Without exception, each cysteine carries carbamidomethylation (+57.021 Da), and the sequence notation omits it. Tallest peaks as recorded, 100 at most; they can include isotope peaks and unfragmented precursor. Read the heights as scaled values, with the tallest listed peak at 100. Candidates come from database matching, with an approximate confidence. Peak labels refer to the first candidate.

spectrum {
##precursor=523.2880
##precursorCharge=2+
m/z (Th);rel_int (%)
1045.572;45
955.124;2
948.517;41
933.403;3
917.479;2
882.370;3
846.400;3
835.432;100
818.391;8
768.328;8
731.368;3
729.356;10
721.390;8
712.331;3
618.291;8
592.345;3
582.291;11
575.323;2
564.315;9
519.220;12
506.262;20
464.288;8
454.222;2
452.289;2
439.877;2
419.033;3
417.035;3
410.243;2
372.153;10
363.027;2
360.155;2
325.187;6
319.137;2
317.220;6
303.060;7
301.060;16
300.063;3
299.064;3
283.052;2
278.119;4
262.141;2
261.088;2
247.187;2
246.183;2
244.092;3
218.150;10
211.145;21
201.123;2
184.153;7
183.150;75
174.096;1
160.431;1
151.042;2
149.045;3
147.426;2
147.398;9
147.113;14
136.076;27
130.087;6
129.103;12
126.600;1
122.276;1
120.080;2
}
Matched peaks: F immonium 120.080, y1-H2O 129.103, y1-NH3 130.087, y1 147.113, a2 183.150, a2 M+1 184.153, y2-NH3 201.123, b2 211.145, y2 218.150, int(NE) 244.092, y3 317.220, b3 325.187, int(NEQ) 372.153, y4 464.288, int(NEQF) 519.220, y5-NH3 575.323, b5 582.291, y5 592.345, b6-NH3 712.331, y6 721.390, b6 729.356, y7 835.432, y8 948.517, precursor 1045.572
Likeliest peptide: PINEQFVAK
Assignment confidence: firm
Modified residues: none; Formula: C48H76N12O14; Precursor mass error: +1.0 ppm; Explained intensity: 70%; Cleavages seen: 8 of 8; Protein: ATP synthase-coupling factor 6, mitochondrial-like (LOC113506716, A0A7E5WWW9); Position in protein: 129-137; Peptide ends: one end was not made by the enzyme; Order not fixed by the main ion series: none

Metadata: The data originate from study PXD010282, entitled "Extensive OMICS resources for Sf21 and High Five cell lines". Organisms in this study: Spodoptera frugiperda and Trichoplusia ni. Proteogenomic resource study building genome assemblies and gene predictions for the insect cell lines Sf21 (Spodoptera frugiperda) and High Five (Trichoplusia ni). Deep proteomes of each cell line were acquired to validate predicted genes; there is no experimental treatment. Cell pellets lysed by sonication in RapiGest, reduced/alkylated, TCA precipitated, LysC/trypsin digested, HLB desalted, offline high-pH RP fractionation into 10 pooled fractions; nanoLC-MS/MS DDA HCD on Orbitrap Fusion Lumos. Recorded for this sample: strain: High Five; material: cells; extract: tryptic peptides, high pH reversed-phase prefractionated; method: MaxQuant Andromeda peak list, HCD FTMS. The peptides come from proteins digested with trypsin. The peak lists were processed by MaxQuant, which moves fragments of known charge to their 1+ m/z.